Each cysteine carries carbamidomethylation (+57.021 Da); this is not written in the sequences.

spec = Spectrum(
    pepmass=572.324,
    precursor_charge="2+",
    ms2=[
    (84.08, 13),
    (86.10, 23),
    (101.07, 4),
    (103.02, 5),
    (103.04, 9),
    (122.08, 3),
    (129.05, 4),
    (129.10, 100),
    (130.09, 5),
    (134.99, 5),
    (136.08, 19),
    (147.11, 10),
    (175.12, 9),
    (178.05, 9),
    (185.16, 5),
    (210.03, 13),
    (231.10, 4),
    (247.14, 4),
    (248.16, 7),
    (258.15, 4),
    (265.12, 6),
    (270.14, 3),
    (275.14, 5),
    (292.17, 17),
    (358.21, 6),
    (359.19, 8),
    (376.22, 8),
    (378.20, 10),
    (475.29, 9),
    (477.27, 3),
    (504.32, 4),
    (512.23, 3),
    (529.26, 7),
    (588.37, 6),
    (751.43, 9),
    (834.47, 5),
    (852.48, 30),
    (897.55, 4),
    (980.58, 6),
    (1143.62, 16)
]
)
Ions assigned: 147.11 y1; 248.16 y2; 376.22 y3; 475.29 y4; 588.37 y5; 751.43 y6; 852.48 y7; 980.58 y8; 292.17 b2; 129.10 y1-H2O; 130.09 y1-NH3; 358.21 y3-H2O; 359.19 y3-NH3; 834.47 y7-H2O; 275.14 b2-NH3; 265.12 internal TY; 378.20 internal TYL; 477.27 internal TYLV; 84.08 imm. K-NH3; 86.10 imm. L/I; 101.07 imm. Q; 136.08 imm. Y
Candidate: YKTYLVQTK - confident, 99%
Calculated mass: 1142.6336 Da
Protein's organism: Saccharomyces cerevisiae
Neutral mass: 1142.633 Da

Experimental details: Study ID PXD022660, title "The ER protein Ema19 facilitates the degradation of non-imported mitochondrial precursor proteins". The study's record names Chlamydomonas reinhardtii and Saccharomyces cerevisiae. Sample conditions: material: cell lysate; medium: full medium with 2% glucose; extract: GFP-Trap co-immunoprecipitation, on-bead tryptic digest. Digestion was done with trypsin. Recorded on Q Exactive HF. Fragments with a clear isotope pattern were recalculated as singly charged ions.